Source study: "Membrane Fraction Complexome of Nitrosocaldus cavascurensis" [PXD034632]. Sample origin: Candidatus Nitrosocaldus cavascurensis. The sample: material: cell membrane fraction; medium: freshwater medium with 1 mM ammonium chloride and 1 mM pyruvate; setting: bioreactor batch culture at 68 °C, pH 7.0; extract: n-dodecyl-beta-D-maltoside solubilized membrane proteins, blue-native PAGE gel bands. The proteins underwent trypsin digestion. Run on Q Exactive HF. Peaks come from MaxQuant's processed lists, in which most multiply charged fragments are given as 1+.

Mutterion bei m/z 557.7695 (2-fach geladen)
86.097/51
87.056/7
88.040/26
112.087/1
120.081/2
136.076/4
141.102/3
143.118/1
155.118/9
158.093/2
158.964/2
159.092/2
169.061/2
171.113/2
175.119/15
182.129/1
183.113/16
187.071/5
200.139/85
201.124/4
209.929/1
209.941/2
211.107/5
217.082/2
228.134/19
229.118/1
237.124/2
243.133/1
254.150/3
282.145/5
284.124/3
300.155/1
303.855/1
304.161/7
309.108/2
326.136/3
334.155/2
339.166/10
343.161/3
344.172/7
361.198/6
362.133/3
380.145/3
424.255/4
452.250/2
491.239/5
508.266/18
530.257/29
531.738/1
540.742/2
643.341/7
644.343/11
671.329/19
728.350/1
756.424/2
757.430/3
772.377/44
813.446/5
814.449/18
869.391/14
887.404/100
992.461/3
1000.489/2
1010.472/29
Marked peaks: y1 +R 175.119; y2 +W 361.198; y3 +F 508.266; y4 +Y 671.329; y5 +T 772.377; y6 +D 887.404; y7 +L 1000.489; b2 +NL 228.134; b3 +D 343.161; y1-17 158.093; y2-17 344.172; y3-17 491.239; y6-18 869.391; b2-17 211.107; b3-17 326.136; a1 87.056; a2 200.139; int(LD-28) 201.124; int(DT) 217.082; int(LD) 229.118; int(FW) 334.155; int(DTY-18) 362.133; int(DTY) 380.145; imm. L/I 86.097; imm. D 88.040; imm. R-17 112.087; imm. F 120.081; imm. Y 136.076; imm. W 159.092
Best match: NLDTYFWR, probability 0.99
Modified residues: none
Monoisotopic mass: 1113.5243 Da
Matched intensity: 70%
Cleavages seen: 7 of 7
Protein: Peptide/opine/nickel ABC uptake transporter, substrate-binding protein (NCAV_0776, A0A2K5AQR5)
Species: Candidatus Nitrosocaldus
Order not shown by the fragments: none